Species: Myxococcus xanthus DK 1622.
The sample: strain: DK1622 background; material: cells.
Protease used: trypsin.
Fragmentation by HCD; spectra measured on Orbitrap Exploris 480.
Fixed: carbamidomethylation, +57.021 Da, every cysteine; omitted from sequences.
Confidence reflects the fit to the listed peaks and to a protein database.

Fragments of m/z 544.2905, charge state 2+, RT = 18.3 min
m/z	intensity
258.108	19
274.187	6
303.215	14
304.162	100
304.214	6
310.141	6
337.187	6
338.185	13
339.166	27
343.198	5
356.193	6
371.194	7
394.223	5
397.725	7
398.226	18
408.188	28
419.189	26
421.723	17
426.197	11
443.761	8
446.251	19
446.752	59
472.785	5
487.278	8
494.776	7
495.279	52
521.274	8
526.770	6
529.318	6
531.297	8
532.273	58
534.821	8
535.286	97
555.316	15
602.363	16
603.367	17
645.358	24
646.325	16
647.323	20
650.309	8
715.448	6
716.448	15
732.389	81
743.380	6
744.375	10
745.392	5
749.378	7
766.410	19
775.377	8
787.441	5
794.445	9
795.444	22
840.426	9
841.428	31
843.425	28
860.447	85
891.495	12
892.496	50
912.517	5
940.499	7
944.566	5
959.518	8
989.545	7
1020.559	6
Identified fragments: y2+ 304.162, y3+ 419.189, y4+ 532.273, y5+ 645.358, y6+ 732.389, y7+ 860.447, y8+ 959.518, b3+ 356.193, y7-NH3+ 843.425, y7-H2O++ 421.723, b3-H2O+ 338.185, b3-NH3+ 339.166, b4-NH3+ 426.197, b7-H2O+ 766.410, precursor-H2O++ 535.286
Putative peptide: QVQSILDER
P(correct): 99%
PTMs: none
Chemical formula: C45H78N14O17
Calculated monoisotopic mass: 1086.5669 Da
Mass error: -0.5 ppm
Matched intensity: 48%
Backbone bonds with an ion: 7 of 8
Protein match: enoyl-CoA hydratase (fadJ, Q1D1F2)
Taxon: Myxococcus xanthus
Order taken from the database: E8-R9